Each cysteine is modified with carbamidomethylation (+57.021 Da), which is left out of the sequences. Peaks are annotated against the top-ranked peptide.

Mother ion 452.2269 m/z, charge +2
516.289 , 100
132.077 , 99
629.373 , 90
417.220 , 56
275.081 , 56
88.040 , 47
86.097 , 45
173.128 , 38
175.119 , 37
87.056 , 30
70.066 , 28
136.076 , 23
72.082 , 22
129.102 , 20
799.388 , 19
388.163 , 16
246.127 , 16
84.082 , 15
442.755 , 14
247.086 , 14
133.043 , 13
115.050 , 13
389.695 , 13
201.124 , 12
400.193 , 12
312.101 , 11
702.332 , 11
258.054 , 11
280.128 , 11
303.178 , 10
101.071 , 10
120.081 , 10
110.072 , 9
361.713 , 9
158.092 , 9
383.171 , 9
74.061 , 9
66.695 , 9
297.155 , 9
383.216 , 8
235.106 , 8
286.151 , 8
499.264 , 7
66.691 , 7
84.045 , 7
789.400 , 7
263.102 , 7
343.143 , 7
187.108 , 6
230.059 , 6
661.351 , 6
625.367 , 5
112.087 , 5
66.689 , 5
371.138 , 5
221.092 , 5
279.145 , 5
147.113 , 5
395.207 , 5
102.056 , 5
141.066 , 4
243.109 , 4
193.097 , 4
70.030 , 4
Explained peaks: 175.119 -> y_1 +R, 303.178 -> y_2 +Q, 417.220 -> y_3 +N, 516.289 -> y_4 +V, 629.373 -> y_5 +L, 789.400 -> y_6 +C, 395.207 -> y_6++, 275.081 -> b_2 +NC, 388.163 -> b_3 +L, 158.092 -> y_1-NH3, 286.151 -> y_2-NH3, 400.193 -> y_3-NH3, 499.264 -> y_4-NH3, 258.054 -> b_2-NH3, 371.138 -> b_3-NH3, 87.056 -> a_1, 247.086 -> a_2, 243.109 -> internal NQ, 72.082 -> imm. V, 84.045 -> imm. Q-NH3, 86.097 -> imm. L/I, 101.071 -> imm. Q, 112.087 -> imm. R-NH3, 133.043 -> imm. C(cam)
Top hit: NCLVNQR (99%)
Mods: only the fixed ones
Chemical formula: C35H62N14O12S
Error: +0.0 ppm
Share of listed intensity explained: 51%
Cleavages seen: 6 of 6
Measured neutral mass: 902.439 Da
Stretches of unproven order: none

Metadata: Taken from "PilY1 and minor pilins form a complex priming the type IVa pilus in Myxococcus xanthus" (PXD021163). Sample: Myxococcus xanthus DK 1622. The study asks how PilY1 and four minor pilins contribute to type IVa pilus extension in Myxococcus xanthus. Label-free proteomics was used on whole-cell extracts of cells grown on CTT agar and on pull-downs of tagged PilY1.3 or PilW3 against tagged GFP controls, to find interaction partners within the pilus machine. The sample: strain: DK1622 derivative. Digestion enzyme: trypsin. Instrument: Q Exactive.